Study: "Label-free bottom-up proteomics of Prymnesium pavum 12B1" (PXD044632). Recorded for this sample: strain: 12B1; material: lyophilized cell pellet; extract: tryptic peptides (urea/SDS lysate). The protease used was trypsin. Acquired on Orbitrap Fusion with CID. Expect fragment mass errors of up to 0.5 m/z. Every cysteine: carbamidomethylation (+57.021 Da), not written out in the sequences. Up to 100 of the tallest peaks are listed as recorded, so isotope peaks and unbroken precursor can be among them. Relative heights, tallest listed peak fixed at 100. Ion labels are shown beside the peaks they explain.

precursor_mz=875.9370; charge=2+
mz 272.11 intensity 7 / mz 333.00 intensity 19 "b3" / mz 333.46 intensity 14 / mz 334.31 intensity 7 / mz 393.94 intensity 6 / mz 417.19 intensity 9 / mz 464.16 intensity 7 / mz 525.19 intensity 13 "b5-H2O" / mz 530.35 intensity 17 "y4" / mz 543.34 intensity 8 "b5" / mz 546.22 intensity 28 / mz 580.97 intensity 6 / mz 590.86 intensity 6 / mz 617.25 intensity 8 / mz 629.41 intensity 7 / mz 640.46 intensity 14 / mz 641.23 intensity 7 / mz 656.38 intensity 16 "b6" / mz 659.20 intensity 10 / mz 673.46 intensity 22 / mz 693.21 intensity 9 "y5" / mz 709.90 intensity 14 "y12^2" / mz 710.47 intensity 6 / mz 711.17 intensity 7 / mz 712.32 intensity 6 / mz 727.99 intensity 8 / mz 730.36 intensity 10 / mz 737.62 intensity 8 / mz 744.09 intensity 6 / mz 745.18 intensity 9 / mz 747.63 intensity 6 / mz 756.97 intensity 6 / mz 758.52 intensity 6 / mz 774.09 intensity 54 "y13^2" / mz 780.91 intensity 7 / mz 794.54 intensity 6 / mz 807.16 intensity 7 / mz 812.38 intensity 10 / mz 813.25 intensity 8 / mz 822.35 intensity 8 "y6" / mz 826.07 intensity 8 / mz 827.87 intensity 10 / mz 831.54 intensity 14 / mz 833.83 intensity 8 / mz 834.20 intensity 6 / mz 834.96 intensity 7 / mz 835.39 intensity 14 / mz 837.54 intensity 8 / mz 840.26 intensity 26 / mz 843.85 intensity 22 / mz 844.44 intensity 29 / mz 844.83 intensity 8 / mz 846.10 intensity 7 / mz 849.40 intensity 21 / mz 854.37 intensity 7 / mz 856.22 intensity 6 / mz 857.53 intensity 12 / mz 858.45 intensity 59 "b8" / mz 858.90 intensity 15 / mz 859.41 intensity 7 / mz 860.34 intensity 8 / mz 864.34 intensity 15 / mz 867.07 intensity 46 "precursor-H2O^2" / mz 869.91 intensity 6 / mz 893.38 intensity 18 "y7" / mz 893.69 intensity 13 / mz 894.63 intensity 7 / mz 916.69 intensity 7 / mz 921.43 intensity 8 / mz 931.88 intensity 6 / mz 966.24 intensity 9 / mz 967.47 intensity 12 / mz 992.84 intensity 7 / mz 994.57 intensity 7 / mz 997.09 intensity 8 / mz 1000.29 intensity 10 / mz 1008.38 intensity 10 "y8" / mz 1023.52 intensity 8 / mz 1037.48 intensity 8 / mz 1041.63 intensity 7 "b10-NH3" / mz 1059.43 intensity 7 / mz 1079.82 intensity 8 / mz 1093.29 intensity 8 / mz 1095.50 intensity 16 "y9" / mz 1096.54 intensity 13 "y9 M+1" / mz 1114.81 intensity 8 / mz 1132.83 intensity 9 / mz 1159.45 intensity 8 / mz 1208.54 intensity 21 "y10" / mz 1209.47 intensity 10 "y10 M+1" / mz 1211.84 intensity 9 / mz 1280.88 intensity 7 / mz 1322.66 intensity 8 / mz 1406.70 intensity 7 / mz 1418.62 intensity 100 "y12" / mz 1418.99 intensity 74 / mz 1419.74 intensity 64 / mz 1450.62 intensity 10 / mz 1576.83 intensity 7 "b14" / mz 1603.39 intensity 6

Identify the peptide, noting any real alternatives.
M[Oxidation]GKPILSDAEYNQLR (99%)